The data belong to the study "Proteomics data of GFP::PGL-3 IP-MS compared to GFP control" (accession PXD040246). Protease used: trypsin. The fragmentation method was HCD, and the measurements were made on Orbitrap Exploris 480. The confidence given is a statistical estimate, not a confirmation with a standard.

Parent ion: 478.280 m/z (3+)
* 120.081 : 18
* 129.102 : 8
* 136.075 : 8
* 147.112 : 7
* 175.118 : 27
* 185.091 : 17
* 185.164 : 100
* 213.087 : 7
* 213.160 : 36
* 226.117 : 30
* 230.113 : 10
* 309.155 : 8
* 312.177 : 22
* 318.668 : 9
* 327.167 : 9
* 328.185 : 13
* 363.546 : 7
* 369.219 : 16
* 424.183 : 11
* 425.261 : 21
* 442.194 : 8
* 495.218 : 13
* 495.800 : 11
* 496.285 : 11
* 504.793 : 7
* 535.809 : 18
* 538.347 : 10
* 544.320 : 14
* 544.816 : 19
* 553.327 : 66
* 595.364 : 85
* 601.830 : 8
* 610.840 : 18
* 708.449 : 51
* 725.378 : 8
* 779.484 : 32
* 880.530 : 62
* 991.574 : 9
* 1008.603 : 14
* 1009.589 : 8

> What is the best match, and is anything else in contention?
1) IVDPQTALGLLHR (firm, 99%)

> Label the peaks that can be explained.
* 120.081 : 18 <n/a>
* 129.102 : 8 <n/a>
* 136.075 : 8 <n/a>
* 147.112 : 7 <n/a>
* 175.118 : 27 <y1>
* 185.091 : 17 <internal DP-28>
* 185.164 : 100 <a2>
* 213.087 : 7 <internal DP>
* 213.160 : 36 <b2>
* 226.117 : 30 <internal PQ>
* 230.113 : 10 <internal QT>
* 309.155 : 8 <internal PQT-18>
* 312.177 : 22 <y2>
* 318.668 : 9 <n/a>
* 327.167 : 9 <internal PQT>
* 328.185 : 13 <b3>
* 363.546 : 7 <n/a>
* 369.219 : 16 <y10^3>
* 424.183 : 11 <n/a>
* 425.261 : 21 <y3>
* 442.194 : 8 <internal DPQT>
* 495.218 : 13 <n/a>
* 495.800 : 11 <y9-18^2>
* 496.285 : 11 <y9-17^2>
* 504.793 : 7 <y9^2>
* 535.809 : 18 <n/a>
* 538.347 : 10 <y4>
* 544.320 : 14 <y10-18^2>
* 544.816 : 19 <y10-17^2>
* 553.327 : 66 <y10^2>
* 595.364 : 85 <y5>
* 601.830 : 8 <y11-18^2>
* 610.840 : 18 <y11^2>
* 708.449 : 51 <y6>
* 725.378 : 8 <b7>
* 779.484 : 32 <y7>
* 880.530 : 62 <y8>
* 991.574 : 9 <y9-17>
* 1008.603 : 14 <y9>
* 1009.589 : 8 <n/a>